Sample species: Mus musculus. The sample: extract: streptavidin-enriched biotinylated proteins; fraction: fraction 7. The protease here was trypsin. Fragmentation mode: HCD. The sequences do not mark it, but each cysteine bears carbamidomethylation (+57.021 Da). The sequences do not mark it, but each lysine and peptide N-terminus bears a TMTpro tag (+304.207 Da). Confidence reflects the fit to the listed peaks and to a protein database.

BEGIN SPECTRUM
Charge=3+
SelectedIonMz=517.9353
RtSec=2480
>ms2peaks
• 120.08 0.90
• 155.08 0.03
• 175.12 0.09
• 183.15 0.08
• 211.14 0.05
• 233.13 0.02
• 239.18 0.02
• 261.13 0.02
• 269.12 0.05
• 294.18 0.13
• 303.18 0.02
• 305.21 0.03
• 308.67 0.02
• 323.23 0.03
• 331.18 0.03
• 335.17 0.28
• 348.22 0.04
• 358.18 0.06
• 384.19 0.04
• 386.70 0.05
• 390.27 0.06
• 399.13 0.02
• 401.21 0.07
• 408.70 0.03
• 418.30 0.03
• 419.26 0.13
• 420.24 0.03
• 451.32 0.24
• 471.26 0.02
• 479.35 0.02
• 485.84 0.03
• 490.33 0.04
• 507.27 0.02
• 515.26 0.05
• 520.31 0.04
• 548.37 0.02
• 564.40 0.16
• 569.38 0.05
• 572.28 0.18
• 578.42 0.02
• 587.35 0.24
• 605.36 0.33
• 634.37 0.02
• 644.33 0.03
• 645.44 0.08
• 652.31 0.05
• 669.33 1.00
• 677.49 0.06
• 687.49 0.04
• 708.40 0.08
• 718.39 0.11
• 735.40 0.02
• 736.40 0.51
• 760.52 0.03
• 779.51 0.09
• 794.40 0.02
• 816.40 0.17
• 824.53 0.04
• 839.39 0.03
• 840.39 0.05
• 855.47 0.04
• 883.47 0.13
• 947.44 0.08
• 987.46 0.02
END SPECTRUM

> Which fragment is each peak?
  175.12 y1
  401.21 y3
  515.26 y4
  572.28 y5
  669.33 y6
  335.17 y6^2+
  816.40 y7
  408.70 y7^2+
  947.44 y8
  419.26 b1
  605.36 b3
  736.40 b4
  883.47 b5
  384.19 y3-17
  652.31 y6-17
  587.35 b3-18
  718.39 b4-18
  490.33 a2
  708.40 a4
  855.47 a5
  155.08 internal PG
  269.12 internal PGN
  120.08 immonium F
  305.21 whole tag

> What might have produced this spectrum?
* NVSMFPGNPER, probability 99%

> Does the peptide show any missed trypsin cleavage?
There are none.

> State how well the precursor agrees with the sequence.
A theoretical m/z of 517.9351 puts the error at +0.3 ppm.